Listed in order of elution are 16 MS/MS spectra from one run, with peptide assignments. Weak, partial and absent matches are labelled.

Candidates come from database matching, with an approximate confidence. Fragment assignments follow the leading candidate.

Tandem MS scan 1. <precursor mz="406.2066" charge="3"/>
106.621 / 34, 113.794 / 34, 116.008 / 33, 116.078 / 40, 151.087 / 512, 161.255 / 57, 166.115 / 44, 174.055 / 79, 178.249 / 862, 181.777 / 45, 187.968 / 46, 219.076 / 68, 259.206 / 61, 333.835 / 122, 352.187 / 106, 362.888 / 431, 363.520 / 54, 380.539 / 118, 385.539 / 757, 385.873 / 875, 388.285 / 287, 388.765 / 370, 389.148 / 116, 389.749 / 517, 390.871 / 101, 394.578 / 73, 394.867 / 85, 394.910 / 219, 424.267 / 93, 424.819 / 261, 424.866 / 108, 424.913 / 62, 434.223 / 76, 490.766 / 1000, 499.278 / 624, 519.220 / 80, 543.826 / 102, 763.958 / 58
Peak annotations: none
Top candidate: unassigned
Observed mass: 1215.598 Da

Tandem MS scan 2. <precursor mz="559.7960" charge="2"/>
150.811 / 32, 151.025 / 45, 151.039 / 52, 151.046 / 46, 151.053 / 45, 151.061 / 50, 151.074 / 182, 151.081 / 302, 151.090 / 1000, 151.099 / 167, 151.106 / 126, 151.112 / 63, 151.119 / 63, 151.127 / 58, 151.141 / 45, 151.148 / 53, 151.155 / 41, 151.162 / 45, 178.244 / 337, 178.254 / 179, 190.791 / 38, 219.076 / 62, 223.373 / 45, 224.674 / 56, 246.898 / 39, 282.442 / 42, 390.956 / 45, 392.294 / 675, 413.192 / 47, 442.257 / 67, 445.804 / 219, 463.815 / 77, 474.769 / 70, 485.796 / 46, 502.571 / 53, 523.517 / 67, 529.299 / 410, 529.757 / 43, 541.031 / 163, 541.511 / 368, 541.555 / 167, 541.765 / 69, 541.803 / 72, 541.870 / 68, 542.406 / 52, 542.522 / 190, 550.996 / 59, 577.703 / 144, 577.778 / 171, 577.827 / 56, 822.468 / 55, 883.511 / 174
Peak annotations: none
Top candidate: no peptide assigned
Observed mass: 1117.577 Da

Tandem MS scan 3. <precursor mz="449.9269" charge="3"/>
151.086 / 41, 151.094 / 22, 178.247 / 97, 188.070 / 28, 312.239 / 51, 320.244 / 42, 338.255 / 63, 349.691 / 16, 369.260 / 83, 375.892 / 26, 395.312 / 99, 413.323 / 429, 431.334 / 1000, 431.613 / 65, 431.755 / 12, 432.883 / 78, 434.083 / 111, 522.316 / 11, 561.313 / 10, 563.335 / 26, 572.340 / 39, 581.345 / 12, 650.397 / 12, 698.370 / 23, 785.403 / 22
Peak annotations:
y4: 561.31
y5 +H: 698.37
y5²⁺: 349.69
y6 +S: 785.40
b3 +RVL: 369.26
b6 +PPS: 650.40
b10²⁺: 572.34
b10-H2O²⁺: 563.34
Top candidate: RVLPPSHRVTW
Confidence: 0.90
Error: +1.3 ppm; Explained intensity: 10%; Protein match: Proto-oncogene vav (VAV1, P15498); Observed mass: 1346.759 Da

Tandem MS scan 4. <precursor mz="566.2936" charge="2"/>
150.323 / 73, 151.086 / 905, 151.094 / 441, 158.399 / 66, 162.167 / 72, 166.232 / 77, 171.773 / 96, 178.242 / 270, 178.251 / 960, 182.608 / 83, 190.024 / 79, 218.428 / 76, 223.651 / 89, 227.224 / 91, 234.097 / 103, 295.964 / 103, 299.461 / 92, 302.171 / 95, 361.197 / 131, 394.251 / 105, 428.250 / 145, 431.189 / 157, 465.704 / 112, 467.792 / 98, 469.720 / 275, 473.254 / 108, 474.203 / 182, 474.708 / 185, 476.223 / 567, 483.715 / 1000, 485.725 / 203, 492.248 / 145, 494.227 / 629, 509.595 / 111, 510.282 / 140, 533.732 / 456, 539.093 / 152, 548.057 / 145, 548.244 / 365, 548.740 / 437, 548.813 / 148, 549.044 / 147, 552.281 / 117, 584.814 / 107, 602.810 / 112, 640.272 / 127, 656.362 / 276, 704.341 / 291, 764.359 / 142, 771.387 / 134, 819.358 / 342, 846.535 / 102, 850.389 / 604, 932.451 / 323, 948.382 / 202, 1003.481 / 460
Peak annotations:
y2 +RW: 361.20
y3 +D: 476.22
y5 +LD: 704.34
y6 +D: 819.36
y7 +L: 932.45
y8 +A: 1003.48
b4: 428.25
b6 +LD: 656.36
b7 +D: 771.39
Top candidate: KALDLDDRW
Confidence: 0.99
Error: +0.6 ppm; Explained intensity: 20%; Protein match: BRCA1-A complex subunit Abraxas 1 (ABRAXAS1, Q6UWZ7); Observed mass: 1130.573 Da

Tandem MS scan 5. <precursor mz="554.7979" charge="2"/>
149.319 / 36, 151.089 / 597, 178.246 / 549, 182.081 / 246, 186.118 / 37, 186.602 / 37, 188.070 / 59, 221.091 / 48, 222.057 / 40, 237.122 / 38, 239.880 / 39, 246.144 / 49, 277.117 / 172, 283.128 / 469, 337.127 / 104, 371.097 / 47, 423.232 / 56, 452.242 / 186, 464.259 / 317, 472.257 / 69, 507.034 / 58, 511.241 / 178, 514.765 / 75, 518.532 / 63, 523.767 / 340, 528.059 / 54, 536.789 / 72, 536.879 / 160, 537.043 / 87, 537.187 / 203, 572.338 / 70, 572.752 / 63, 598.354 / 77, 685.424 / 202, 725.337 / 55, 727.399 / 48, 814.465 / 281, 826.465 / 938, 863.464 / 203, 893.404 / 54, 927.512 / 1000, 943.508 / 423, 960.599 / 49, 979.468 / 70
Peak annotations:
y1 +Y: 182.08
y2 +T: 283.13
y4 +EV: 511.24
y6 +DV: 725.34
b6: 598.35
b7 +E: 727.40
b8 +V: 826.47
b9 +T: 927.51
b9²⁺: 464.26
Top candidate: KALADVEVTY
Confidence: 0.99
Error: +0.1 ppm; Explained intensity: 42%; Protein match: Thimet oligopeptidase (THOP1, P52888); Observed mass: 1107.581 Da

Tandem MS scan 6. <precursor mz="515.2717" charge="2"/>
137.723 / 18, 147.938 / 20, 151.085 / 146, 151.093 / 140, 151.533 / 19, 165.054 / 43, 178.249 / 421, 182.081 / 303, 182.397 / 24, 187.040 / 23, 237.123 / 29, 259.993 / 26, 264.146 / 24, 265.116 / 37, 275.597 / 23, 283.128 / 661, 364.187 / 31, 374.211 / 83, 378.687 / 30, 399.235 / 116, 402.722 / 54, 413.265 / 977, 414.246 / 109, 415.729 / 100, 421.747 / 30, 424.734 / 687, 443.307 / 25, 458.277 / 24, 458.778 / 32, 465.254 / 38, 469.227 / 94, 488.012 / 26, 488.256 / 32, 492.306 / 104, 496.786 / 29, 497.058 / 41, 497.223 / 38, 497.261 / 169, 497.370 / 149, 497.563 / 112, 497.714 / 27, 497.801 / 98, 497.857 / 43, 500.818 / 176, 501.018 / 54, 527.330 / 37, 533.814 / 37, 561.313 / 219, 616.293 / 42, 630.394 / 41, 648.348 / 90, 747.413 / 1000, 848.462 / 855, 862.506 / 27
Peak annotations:
y1 +Y: 182.08
y2 +T: 283.13
y4 +SV: 469.23
y5 +F: 616.29
b4: 414.25
b5 +F: 561.31
b6 +S: 648.35
b7 +V: 747.41
b7²⁺: 374.21
b8 +T: 848.46
b8²⁺: 424.73
y2-H2O: 265.12
y3-H2O: 364.19
b8-H2O²⁺: 415.73
Top candidate: RSAVFSVTY
Confidence: 0.99
Error: -0.2 ppm; Explained intensity: 55%; Protein match: Dedicator of cytokinesis protein 8 (DOCK8, Q8NF50); Observed mass: 1028.529 Da

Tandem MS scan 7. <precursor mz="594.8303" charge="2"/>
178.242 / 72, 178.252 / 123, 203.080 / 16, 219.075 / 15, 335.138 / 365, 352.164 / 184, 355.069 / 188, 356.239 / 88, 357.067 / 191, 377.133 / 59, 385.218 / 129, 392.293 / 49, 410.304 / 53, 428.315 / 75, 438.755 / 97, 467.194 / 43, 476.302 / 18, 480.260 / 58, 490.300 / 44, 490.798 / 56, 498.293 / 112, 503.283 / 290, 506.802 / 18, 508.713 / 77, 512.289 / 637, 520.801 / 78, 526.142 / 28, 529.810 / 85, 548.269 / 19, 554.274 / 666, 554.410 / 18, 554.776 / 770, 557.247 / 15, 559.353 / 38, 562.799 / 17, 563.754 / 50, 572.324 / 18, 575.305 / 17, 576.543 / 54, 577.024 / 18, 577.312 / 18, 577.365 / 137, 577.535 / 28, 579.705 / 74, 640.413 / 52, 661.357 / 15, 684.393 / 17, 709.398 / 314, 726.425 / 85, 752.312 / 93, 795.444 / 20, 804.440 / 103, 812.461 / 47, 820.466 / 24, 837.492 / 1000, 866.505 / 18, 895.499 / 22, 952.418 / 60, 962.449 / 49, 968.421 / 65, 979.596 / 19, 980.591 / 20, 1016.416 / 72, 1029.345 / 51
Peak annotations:
y2 +WF: 352.16
y3 +K: 480.26
y6 +PNI: 804.44
b3 +RVE: 385.22
b6 +PNI: 709.40
b7 +K: 837.49
b8²⁺ +W: 512.29
b7-NH3: 820.47
b8-H2O²⁺: 503.28
Top candidate: RVEPNIKWF
Confidence: 0.99
Error: +0.8 ppm; Explained intensity: 37%; Protein match: Nucleolar GTP-binding protein 2 (GNL2, Q13823); Observed mass: 1187.646 Da

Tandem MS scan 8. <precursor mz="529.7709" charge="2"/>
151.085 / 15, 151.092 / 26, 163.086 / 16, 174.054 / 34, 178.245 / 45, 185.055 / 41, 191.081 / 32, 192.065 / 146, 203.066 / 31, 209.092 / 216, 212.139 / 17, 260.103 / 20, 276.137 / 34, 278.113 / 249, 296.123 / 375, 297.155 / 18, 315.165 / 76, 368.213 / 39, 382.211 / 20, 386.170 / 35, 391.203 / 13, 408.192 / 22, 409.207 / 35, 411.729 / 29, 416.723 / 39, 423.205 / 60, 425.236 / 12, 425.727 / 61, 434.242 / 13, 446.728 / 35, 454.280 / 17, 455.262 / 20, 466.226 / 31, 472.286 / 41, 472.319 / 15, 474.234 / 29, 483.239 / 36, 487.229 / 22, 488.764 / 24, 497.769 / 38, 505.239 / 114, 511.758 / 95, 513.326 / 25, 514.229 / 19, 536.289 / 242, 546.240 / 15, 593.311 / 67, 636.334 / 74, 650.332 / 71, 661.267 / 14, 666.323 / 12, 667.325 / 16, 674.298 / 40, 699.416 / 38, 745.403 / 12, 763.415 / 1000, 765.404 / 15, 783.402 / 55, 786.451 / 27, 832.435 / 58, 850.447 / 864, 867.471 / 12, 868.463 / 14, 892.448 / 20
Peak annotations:
y3 +GGY: 296.12
y4 +L: 409.21
y5 +G: 466.23
y8 +LDR: 850.45
y8²⁺: 425.73
b5: 593.31
b5²⁺: 297.16
b6 +G: 650.33
b7 +L: 763.42
b7²⁺: 382.21
y3-H2O: 278.11
y8-H2O: 832.44
y8-H2O²⁺: 416.72
b7-H2O: 745.40
Top candidate: HALDRGLGGY
Confidence: 0.75
Observed mass: 1057.527 Da

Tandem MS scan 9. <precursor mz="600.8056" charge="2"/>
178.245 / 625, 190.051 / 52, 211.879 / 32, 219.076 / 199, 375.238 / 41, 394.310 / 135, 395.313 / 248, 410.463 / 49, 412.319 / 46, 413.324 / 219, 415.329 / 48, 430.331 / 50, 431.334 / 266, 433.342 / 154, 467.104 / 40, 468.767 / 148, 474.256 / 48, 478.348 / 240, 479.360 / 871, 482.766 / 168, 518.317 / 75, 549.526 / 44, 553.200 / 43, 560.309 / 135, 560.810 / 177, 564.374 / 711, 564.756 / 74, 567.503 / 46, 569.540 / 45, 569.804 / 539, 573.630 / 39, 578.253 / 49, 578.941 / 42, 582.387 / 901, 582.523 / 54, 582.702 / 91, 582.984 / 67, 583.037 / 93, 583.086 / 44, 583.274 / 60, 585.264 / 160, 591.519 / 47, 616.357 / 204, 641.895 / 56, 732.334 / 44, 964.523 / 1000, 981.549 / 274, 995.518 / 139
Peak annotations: none
Top candidate: no reliable match
Observed mass: 1199.597 Da

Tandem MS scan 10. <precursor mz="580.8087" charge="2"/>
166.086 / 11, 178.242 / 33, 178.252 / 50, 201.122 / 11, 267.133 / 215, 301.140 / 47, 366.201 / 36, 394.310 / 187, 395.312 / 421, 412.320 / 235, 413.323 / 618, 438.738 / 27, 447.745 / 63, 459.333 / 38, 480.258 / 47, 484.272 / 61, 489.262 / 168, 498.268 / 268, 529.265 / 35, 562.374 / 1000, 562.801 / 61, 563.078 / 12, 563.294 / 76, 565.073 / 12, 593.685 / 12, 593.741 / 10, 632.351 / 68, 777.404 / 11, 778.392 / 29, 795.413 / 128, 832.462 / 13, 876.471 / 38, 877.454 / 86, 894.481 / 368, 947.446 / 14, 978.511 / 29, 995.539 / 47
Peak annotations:
y1 +F: 166.09
y2 +T: 267.13
y3 +V: 366.20
y4 +Y: 529.27
b5: 632.35
b6 +Y: 795.41
b7 +V: 894.48
b7²⁺: 447.75
b8²⁺ +T: 498.27
b6-H2O: 777.40
b6-NH3: 778.39
b7-H2O: 876.47
b7-NH3: 877.45
b7-H2O²⁺: 438.74
b8-NH3: 978.51
b8-H2O²⁺: 489.26
Top candidate: QSRFLYVTF
Confidence: 0.99
Error: +0.2 ppm; Explained intensity: 34%; Protein match: F-box DNA helicase 1 (FBH1, Q8NFZ0); Observed mass: 1159.603 Da

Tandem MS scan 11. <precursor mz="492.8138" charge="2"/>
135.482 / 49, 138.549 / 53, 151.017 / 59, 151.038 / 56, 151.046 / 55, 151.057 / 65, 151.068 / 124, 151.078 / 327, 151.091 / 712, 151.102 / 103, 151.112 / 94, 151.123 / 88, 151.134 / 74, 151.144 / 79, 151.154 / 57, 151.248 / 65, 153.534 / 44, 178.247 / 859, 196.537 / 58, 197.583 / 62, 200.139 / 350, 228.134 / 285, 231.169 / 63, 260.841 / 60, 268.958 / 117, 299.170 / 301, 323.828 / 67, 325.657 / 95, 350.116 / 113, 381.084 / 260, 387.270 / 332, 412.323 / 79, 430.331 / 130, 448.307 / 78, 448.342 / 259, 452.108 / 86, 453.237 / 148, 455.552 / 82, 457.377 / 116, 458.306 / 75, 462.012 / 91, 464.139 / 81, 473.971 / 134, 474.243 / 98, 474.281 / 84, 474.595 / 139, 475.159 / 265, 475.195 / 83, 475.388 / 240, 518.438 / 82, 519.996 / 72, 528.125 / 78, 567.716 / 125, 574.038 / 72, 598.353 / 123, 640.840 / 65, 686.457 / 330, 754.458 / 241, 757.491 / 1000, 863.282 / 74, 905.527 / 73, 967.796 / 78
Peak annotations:
y2 +LV: 231.17
y3 +R: 387.27
y6 +SLV: 686.46
y7 +A: 757.49
b2 +NI: 228.13
b3 +A: 299.17
b6 +SLV: 598.35
b7 +R: 754.46
a2: 200.14
Top candidate: NIASLVRLV
Confidence: 0.98
Error: +0.3 ppm; Explained intensity: 31%; Protein match: BTB/POZ domain-containing protein KCTD2 (KCTD2, Q14681); Observed mass: 983.613 Da

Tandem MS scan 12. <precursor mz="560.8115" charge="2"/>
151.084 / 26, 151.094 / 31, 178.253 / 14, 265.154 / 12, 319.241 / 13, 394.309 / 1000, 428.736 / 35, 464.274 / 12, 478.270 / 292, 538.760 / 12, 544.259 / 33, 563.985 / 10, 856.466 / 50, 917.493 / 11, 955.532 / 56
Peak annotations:
y2 +VF: 265.15
b7: 856.47
b7²⁺: 428.74
b8 +V: 955.53
b8²⁺: 478.27
Top candidate: RTWVAELVF
Confidence: 0.90
Error: +0.7 ppm; Explained intensity: 28%; Protein match: Mediator of RNA polymerase II transcription subunit 14 (MED14, O60244); Observed mass: 1119.608 Da

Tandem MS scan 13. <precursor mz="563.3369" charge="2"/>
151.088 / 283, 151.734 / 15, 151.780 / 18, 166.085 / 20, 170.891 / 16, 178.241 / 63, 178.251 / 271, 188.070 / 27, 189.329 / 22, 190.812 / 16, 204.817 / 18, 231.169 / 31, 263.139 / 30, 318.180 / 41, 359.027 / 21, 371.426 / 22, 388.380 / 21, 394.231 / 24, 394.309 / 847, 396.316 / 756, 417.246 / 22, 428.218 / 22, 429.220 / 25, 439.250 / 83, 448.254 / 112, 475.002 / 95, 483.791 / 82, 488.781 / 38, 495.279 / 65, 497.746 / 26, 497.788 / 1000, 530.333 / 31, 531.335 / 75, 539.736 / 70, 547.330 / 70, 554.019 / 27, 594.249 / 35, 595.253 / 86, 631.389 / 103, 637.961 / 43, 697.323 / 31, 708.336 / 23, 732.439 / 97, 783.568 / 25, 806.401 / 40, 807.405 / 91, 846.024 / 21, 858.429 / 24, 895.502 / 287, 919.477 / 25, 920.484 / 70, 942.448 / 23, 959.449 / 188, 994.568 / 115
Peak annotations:
y2 +VL: 231.17
y3 +Y: 394.23
y4 +T: 495.28
b5: 631.39
b6 +T: 732.44
b7 +Y: 895.50
b7²⁺: 448.25
b8 +V: 994.57
b8²⁺: 497.79
b7-H2O²⁺: 439.25
b8-H2O²⁺: 488.78
Top candidate: RTFLLTYVL
Confidence: 0.99
Error: -0.1 ppm; Explained intensity: 34%; Protein match: Exportin-4 (XPO4, Q9C0E2); Observed mass: 1124.659 Da
Likely interfering peptide: GTYSGQIVLW, charge 2, m/z 562.29; its peaks: y2 318.18, y3 417.25, y4 530.33, b6 594.25, b8 806.40

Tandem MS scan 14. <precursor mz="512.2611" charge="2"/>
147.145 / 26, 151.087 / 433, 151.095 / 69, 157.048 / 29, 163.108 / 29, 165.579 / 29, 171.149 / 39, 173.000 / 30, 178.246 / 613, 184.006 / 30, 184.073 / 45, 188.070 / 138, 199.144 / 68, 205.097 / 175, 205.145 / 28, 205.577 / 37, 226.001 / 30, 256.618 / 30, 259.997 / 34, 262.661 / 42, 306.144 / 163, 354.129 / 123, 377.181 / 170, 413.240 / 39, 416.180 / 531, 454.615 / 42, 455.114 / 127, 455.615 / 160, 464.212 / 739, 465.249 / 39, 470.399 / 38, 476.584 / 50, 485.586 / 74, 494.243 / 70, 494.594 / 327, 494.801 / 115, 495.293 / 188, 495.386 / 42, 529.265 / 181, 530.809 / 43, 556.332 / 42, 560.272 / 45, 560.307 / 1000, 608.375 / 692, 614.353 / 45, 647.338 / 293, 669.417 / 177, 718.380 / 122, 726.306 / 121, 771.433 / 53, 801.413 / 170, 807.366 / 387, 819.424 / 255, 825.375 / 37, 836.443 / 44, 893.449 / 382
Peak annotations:
y1 +W: 205.10
y2 +T: 306.14
y3 +A: 377.18
y4 +S: 464.21
y6 +DF: 726.31
y7 +V: 825.38
b2 +VV: 199.14
b4 +VD: 413.24
b5 +F: 560.31
b6 +S: 647.34
b7 +A: 718.38
b8 +T: 819.42
y7-H2O: 807.37
b8-H2O: 801.41
a2: 171.15
Top candidate: VVVDFSATW
Confidence: 0.99
Error: +0.3 ppm; Explained intensity: 42%; Protein match: Thioredoxin (TXN, P10599); Observed mass: 1022.508 Da
Likely interfering peptide: AVNPIIYSF, charge 2, m/z 512.28; its peaks: y3 416.18, b5 495.29, y4 529.27, b6 608.38, b7 771.43

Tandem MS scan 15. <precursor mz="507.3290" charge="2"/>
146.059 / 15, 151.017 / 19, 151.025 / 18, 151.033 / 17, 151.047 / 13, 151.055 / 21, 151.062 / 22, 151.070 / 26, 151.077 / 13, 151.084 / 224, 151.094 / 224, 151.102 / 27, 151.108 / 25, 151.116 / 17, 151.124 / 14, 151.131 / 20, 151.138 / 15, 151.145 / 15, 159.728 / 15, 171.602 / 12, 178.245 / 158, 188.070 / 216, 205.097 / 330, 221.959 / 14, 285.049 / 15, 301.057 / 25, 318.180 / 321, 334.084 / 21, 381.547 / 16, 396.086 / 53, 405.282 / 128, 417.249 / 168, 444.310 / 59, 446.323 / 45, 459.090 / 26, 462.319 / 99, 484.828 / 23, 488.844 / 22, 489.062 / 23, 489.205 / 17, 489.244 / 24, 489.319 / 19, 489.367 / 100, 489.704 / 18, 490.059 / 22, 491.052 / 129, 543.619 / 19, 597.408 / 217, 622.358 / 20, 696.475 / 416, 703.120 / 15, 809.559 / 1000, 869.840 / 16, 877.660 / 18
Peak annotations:
y1 +W: 205.10
y2 +L: 318.18
y3 +V: 417.25
b5: 597.41
b6 +V: 696.48
b7 +L: 809.56
b7²⁺: 405.28
Top candidate: RTLLLVLW
Confidence: 0.90
Error: +0.1 ppm; Explained intensity: 56%; Protein match: Transmembrane emp24 domain-containing protein 9 (TMED9, Q9BVK6); Observed mass: 1012.643 Da

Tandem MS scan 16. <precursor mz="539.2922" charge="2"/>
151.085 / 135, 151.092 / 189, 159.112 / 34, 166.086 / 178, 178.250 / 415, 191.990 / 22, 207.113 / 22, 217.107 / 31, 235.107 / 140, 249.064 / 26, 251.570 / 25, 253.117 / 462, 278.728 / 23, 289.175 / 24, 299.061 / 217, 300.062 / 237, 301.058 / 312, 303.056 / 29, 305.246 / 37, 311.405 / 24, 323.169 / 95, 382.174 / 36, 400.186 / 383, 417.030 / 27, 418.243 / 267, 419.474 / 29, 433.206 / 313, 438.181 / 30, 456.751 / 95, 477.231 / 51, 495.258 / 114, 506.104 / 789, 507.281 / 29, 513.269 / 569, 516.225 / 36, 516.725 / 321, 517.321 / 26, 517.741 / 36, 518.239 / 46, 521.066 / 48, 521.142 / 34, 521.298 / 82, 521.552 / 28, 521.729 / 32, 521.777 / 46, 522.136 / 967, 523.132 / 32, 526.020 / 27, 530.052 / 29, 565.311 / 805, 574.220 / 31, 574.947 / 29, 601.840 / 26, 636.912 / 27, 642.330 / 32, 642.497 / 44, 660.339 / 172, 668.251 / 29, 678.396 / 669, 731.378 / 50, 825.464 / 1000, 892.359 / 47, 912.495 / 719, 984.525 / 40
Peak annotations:
y1 +F: 166.09
y2 +S: 253.12
y3 +F: 400.19
y4 +L: 513.27
y5 +F: 660.34
y6 +A: 731.38
b4: 418.24
b5 +F: 565.31
b6 +L: 678.40
b7 +F: 825.46
b8 +S: 912.50
b8²⁺: 456.75
y2-H2O: 235.11
y3-H2O: 382.17
y4-H2O: 495.26
y5-H2O: 642.33
Top candidate: KAFAFLFSF
Confidence: 0.99
Error: +0.3 ppm; Explained intensity: 52%; Protein match: Zinc finger protein 490 (ZNF490, Q9ULM2); Observed mass: 1076.570 Da

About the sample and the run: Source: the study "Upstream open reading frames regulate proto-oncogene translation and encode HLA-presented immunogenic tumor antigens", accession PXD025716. In terms of species, the sample is from Homo sapiens. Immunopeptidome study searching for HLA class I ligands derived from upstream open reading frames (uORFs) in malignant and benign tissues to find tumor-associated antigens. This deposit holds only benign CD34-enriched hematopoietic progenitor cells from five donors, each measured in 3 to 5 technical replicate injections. Recorded for this sample: material: CD34-enriched hematopoietic progenitor cells from mobilized blood; clinical group: benign (no hematological malignancy); extract: HLA class I peptides (W6/32 immunoaffinity); method: nano-LC-MS/MS, Orbitrap Fusion Lumos, CID, positive. Protease treatment was omitted before the peptides were measured. Peptides were fragmented with CID.